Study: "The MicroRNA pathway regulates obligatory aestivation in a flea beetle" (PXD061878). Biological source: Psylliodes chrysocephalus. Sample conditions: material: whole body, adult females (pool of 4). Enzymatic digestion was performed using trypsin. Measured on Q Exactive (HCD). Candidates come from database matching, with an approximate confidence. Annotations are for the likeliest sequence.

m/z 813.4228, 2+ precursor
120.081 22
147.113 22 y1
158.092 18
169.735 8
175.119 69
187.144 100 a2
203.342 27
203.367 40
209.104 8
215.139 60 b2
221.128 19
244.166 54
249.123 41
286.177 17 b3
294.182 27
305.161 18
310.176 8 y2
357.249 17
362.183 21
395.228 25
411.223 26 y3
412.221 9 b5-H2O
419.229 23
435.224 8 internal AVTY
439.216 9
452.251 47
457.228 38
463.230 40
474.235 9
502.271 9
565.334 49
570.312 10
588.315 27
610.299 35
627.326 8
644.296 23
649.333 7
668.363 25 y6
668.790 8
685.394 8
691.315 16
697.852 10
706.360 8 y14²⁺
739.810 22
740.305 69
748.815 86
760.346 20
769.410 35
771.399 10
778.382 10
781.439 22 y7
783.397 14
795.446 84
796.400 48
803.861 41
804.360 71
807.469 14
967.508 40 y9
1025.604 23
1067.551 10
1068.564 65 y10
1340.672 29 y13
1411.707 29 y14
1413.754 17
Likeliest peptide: TIAGSQTGEISAVTYK (almost certain, 99%)
Modified residues: none
Calculated mass: 1624.8308 Da
Precursor error: +0.1 ppm
Share of listed intensity explained: 25%
Bond coverage: 9 of 15
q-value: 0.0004
Species: Psylliodes chrysocephalus